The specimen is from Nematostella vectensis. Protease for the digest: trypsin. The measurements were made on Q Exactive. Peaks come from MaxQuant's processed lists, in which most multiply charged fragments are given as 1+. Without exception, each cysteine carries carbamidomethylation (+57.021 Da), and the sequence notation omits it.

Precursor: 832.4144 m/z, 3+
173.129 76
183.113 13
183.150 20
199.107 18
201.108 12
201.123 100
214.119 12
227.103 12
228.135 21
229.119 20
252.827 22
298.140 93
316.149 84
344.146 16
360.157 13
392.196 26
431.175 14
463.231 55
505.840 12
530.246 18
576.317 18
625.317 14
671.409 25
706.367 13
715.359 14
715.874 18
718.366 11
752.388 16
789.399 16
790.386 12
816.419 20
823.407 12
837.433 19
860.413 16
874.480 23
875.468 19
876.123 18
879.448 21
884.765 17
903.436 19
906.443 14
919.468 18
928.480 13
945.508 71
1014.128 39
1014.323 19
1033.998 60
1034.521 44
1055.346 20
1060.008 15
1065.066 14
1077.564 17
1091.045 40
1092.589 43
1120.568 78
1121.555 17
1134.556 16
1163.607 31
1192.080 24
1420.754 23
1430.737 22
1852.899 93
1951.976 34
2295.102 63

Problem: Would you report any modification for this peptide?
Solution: No, none.

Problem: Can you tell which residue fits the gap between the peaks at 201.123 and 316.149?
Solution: The difference is 115.026, which corresponds to aspartate (D), residue mass 115.027.

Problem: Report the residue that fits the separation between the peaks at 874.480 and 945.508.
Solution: Between the peaks lies a gap of 71.028, matching alanine (A), for which the residue mass is 71.037.

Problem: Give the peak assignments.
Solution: {"y3": 392.196, "y4": 463.231, "y5": 576.317, "y8": 874.480, "y9": 945.508, "y10": 1092.589, "y11": 1163.607, "y13²⁺": 715.359, "y16": 1852.899, "y17": 1951.976, "y18²⁺": 1033.998, "y20": 2295.102, "b2": 201.123, "b3": 316.149, "b7": 790.386, "y9-NH3": 928.480, "y13-H2O²⁺": 706.367, "b2-H2O": 183.113, "b3-H2O": 298.140, "b6-H2O": 625.317, "a2": 173.129, "internal DI": 229.119, "internal DID": 344.146, "internal SDID": 431.175}

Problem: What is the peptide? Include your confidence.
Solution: LSDIDVFEFHEAFAGQILANMK [99%]